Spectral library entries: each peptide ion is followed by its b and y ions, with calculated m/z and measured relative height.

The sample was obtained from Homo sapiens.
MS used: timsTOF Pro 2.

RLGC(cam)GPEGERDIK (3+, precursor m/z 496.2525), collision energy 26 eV
260.197	61	y2
327.214	82	b3
359.198	100	y6²⁺
375.224	76	y3
414.195	63	b8²⁺
531.325	44	y4
544.266	59	b5
614.280	86	b11²⁺
670.822	76	b12²⁺
827.383	12	b8
846.432	39	y7
1160.536	20	y10

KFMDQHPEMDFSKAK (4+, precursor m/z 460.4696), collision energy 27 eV
346.245	65	y3
433.277	82	y4
507.229	100	b8²⁺
522.238	39	b4
526.758	85	y9²⁺
580.345	45	y5
595.287	96	y10²⁺
630.263	40	b10²⁺
650.297	50	b5
695.372	61	y6
716.830	59	y12²⁺
782.350	77	y13²⁺
787.356	59	b6
826.413	79	y7
955.455	40	y8
1052.508	58	y9

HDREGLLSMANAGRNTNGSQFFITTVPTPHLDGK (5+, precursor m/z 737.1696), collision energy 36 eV
411.217	47	b7²⁺
432.245	31	y4
454.733	100	b8²⁺
520.253	45	b9²⁺
555.772	48	b10²⁺
612.793	60	b11²⁺
648.312	58	b12²⁺
666.357	30	y6
676.822	57	b13²⁺
708.342	27	b6
767.405	51	y7
786.925	51	y14²⁺
821.426	23	b7
864.457	61	y8
963.526	36	y9
1110.536	29	b10
1165.621	13	y11
1352.638	32	b13

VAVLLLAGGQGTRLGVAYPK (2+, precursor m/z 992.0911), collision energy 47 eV
383.265	46	b4
407.229	100	y3
478.266	39	y4
496.349	33	b5
609.433	58	b6
634.356	59	y6
680.471	74	b7
922.572	26	b10
979.594	50	b11
1236.742	14	b13
1246.690	50	y12
1303.712	41	y13
1374.749	56	y14
1505.916	35	b16
1576.953	51	b17